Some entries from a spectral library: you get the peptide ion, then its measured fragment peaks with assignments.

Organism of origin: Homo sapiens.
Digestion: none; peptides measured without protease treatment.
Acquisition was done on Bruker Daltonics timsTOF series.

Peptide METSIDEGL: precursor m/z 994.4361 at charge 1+
185.259	116	?
212.104	98	?
284.150	143	?
301.132	163	?
302.125	273	?
313.147	94	?
328.113	191	?
329.148	140	?
345.135	124	?
355.149	108	?
358.163	163	?
371.131	132	?
385.103	103	?
385.193	111	?
392.165	111	?
404.158	103	?
413.145	341	?
415.179	236	y4-H2O
417.189	221	internal TSID
418.186	341	?
421.172	153	a4
428.178	219	?
431.154	923	b4-H2O
433.179	317	?
436.186	166	?
442.196	154	?
449.163	347	b4
450.173	147	b4 13C
458.242	117	?
467.187	106	?
471.138	146	?
477.249	240	?
483.262	104	?
484.197	180	?
489.225	208	?
491.248	166	?
509.165	251	?
514.149	155	?
516.240	340	?
518.227	876	?
526.225	312	?
528.189	333	?
529.099	174	?
533.189	136	?
534.251	999	a5
544.235	683	b5-H2O
545.174	134	?
546.243	400	?
547.231	113	?
548.208	185	?
556.217	154	?
562.248	208	b5
571.229	101	?
574.206	124	?
588.250	107	?
598.221	171	?
604.271	151	?
605.202	97	?
617.123	99	?
632.201	101	?
633.300	319	y6
641.253	300	?
645.211	100	?
648.267	104	?
651.371	94	?
655.218	106	?
657.236	286	?
659.268	719	b6-H2O
660.181	110	?
665.242	184	?
675.286	566	?
677.273	821	b6
693.237	94	?
699.194	123	?
706.240	175	?
714.246	168	?
730.321	127	?
732.280	378	?
743.307	124	?
745.330	114	?
758.274	140	?
760.313	103	?
771.303	172	?
778.292	210	?
788.307	460	b7-H2O
806.315	947	b7
816.350	116	?
827.312	208	?
835.355	207	?
838.328	112	?
844.326	100	?
846.336	490	?
863.337	431	b8
874.374	188	?
895.403	169	?
914.400	144	?
917.348	105	?
958.405	219	?
976.428	427	precursor-H2O
977.345	194	?
Confidence: 99%

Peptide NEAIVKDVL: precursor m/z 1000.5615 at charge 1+
216.094	12	a2
235.094	11	?
244.088	30	b2
276.018	21	?
282.075	18	?
284.194	30	internal AIV
314.168	16	internal EAI
315.126	230	b3
332.131	14	?
337.171	10	?
343.188	113	?
355.190	17	?
387.125	12	?
390.114	11	?
393.173	19	?
396.219	18	?
398.179	14	?
400.208	57	?
401.225	13	?
405.172	14	?
410.196	16	b4-H2O
411.183	44	b4-NH3
412.193	18	b4-NH3 13C
414.207	21	?
427.295	11	?
428.208	320	b4
442.260	96	internal VKDV
455.217	11	?
456.277	56	y4-H2O
471.278	12	?
472.113	11	?
474.289	256	y4
481.220	20	?
483.148	11	?
490.149	13	?
492.241	12	?
500.203	15	?
500.290	12	?
510.256	26	b5-NH3
513.198	13	?
520.240	12	?
527.087	15	?
527.283	247	b5
538.264	16	?
544.129	13	?
555.342	51	y5-H2O
557.268	14	?
566.309	15	?
573.354	455	y5
583.345	10	?
600.229	14	?
604.281	12	?
616.265	11	?
620.269	14	?
630.148	15	?
635.258	12	?
637.366	13	b6-H2O
640.396	11	?
642.285	12	?
653.309	11	?
655.374	70	b6
668.429	11	y6-H2O
673.345	11	?
686.430	29	y6
687.445	55	?
698.413	14	?
720.928	11	?
724.331	10	?
737.336	14	?
742.425	16	?
752.397	31	b7-H2O
753.377	68	b7-NH3
754.391	10	b7-NH3 13C
756.383	35	?
757.481	113	y7
770.398	779	b7
781.358	11	?
782.439	13	?
796.289	15	?
821.376	12	?
841.472	142	a8
851.438	16	b8-H2O
866.443	16	?
869.466	999	b8
870.351	11	?
871.876	16	?
876.935	14	?
883.484	12	?
886.528	42	y8
887.464	70	?
965.520	34	?
982.555	95	precursor-H2O
983.543	34	precursor-NH3
1003.699	14	?
1004.273	13	?
Confidence: 99%

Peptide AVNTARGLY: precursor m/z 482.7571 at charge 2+
326.155	12	?
343.524	10	?
369.207	20	?
387.198	13	?
389.208	12	?
399.216	19	?
416.254	15	?
425.217	15	?
443.243	13	?
465.271	11	?
476.290	11	?
491.246	29	?
500.266	37	?
508.280	63	y4
517.281	12	?
525.304	11	?
527.227	12	?
529.338	95	?
535.322	19	?
551.286	14	?
562.353	14	?
563.287	12	?
568.314	36	?
576.358	12	?
579.318	165	y5
585.336	18	a6
589.291	10	?
590.344	14	?
595.308	15	?
604.298	17	?
609.367	19	?
613.342	36	b6
614.325	19	?
624.336	13	?
633.261	11	?
636.352	41	?
651.341	13	?
666.400	54	?
670.358	16	b7
676.402	46	?
680.369	184	y6
686.362	12	?
690.347	23	?
695.388	12	?
702.349	13	?
712.399	13	?
718.307	16	?
737.434	36	?
755.449	31	a8
761.410	14	?
765.448	16	?
776.403	94	y7-H2O
777.383	189	y7-NH3
779.386	11	?
783.438	67	b8
793.307	13	?
794.408	999	y7
796.567	11	?
806.370	30	?
818.363	17	?
823.404	13	?
848.415	10	?
853.367	14	?
861.417	14	?
877.433	35	?
893.477	35	y8
931.554	20	?
945.604	25	?
947.517	22	?
964.471	35	?
1035.536	33	?
1235.723	21	?
Confidence: 99%

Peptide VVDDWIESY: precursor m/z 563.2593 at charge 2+
225.119	93	?
269.108	460	y2
272.168	57	?
286.146	124	?
300.167	93	?
302.108	103	?
312.203	71	?
330.125	89	internal VDD
344.016	94	?
371.123	140	?
373.927	61	?
385.194	103	?
398.145	326	y3
413.155	131	?
417.136	379	internal DDW
421.199	102	?
429.191	324	b4
430.202	54	b4 13C
436.702	79	?
441.585	67	?
443.224	113	?
470.299	69	?
473.189	76	?
475.697	73	?
485.287	78	?
488.208	290	?
512.220	225	?
512.967	138	?
516.208	599	internal VDDW
520.004	72	?
523.294	75	?
523.639	56	?
530.220	547	internal DDWI
532.229	61	?
540.234	101	?
541.724	70	?
542.270	416	?
544.242	158	?
552.273	61	?
569.267	64	?
570.270	173	?
572.277	118	?
585.339	56	?
587.277	999	a5
597.257	125	b5-H2O
614.211	89	?
615.272	787	b5
617.166	68	?
626.313	80	?
629.286	338	?
632.264	79	?
638.290	65	?
641.261	142	?
643.320	103	?
644.417	66	?
645.262	71	?
654.336	55	?
657.281	153	?
659.257	497	?
666.291	59	?
668.320	90	?
675.879	56	?
676.193	68	?
679.425	53	?
681.269	59	?
682.343	120	?
697.293	82	y5
700.365	86	a6
710.386	155	?
715.312	62	?
728.349	655	b6
731.347	119	?
735.213	57	?
742.305	74	?
744.318	69	?
747.120	62	?
750.327	75	?
758.325	268	?
762.305	154	?
797.354	114	?
801.382	154	?
804.266	60	?
812.377	197	y6
823.971	70	?
828.333	65	?
831.353	115	?
833.337	63	?
839.370	56	b7-H2O
843.207	53	?
845.358	101	?
857.401	491	b7
887.256	87	?
898.436	87	?
916.444	102	?
926.419	243	b8-H2O
944.434	245	b8
973.344	83	?
1109.556	125	?
1126.513	170	?
1717.473	81	?
Confidence: 99%